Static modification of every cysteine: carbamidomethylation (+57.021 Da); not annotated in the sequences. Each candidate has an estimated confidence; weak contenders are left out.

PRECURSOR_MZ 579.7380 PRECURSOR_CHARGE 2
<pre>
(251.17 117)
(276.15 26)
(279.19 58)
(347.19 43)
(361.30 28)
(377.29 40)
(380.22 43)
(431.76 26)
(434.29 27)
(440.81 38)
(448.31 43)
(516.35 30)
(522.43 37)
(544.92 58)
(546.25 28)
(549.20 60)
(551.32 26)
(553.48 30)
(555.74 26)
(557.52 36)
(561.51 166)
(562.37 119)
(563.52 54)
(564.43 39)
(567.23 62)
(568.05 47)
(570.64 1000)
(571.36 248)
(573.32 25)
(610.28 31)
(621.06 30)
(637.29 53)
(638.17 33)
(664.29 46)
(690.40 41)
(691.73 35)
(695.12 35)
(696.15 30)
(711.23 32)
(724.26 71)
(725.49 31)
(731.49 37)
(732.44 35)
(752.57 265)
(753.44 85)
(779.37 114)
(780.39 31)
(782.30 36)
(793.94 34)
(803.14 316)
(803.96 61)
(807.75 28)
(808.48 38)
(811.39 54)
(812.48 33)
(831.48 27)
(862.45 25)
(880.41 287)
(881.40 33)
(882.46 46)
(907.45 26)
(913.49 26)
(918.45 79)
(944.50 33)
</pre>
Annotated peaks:
ion	m/z
y3+	377.29
y4+	448.31
y6+	664.29
y7+	779.37
y8+	880.41
b2+	279.19
b3+	380.22
b5+	610.28
b6+	711.23
b7+	782.30
b8+	913.49
y8-H2O+	862.45
a2+	251.17
precursor-H2O++	570.64
y7+ iso1	780.39
y8+ iso1	881.40
Leading candidate: DYTDDTAMAR (99%)
Mass error: -3.8 ppm | Observed mass: 1157.461 Da | Order taken from the database: D1-Y2, A9-R10

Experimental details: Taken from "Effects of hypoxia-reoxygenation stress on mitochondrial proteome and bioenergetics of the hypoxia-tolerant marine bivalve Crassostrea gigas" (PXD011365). The sample originates from Magallana gigas. Experimental condition: material: gill mitochondria; extract: phosphoprotein-enriched mitochondrial proteins. Protease used: trypsin. Fragment masses are of low resolution, good to about 0.5 m/z.